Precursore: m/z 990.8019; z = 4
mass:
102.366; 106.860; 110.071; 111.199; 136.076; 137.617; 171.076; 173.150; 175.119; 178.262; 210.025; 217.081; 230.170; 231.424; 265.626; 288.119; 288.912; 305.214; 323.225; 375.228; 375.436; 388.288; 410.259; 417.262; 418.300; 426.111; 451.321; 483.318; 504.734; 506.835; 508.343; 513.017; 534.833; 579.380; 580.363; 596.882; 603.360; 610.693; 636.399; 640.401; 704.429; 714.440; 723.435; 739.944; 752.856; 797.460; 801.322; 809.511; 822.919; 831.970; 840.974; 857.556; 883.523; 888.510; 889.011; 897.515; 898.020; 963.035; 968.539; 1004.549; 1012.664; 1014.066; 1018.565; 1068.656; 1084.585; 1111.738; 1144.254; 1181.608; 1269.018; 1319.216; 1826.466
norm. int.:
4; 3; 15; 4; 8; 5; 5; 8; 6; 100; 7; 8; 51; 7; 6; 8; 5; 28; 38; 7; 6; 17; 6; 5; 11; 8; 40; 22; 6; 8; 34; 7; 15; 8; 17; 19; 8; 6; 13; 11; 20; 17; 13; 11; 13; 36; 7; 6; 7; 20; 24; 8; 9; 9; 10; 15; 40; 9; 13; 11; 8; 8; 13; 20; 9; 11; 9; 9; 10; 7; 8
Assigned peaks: 451.32 [y1] | 580.36 [y2] | 1012.66 [y3] | 506.84 [y3++] | 1111.74 [y4] | 714.44 [y7++] | 1018.57 [y13++] | 418.30 [b1] | 483.32 [b3++] | 596.88 [b5++] | 640.40 [b6++] | 704.43 [b7++] | 739.94 [b8++] | 797.46 [b9++] | 840.97 [b10++] | 897.52 [b11++] | 963.04 [b12++] | 831.97 [b10-H2O++] | 888.51 [b11-H2O++] | 889.01 [b11-NH3++] | 1004.55 [b13-H2O++] | 305.21 [tag ion]
Rank 1: (+304.21)-LK(+304.21)DLNSQADSLMTSSAFDTSQVK(+304.21)EK(+304.21) (confident, 99%)
Calculated mass: 3959.1668 Da
Share of listed intensity explained: 37%
Bond coverage: 15 of 24
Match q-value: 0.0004

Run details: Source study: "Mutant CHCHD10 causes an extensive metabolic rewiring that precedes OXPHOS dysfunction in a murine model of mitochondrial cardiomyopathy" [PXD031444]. Sample from Mus musculus. Experimental condition: material: heart. Peptides were produced with trypsin as the protease. MS instrument: Orbitrap Fusion Lumos | fragmentation: HCD.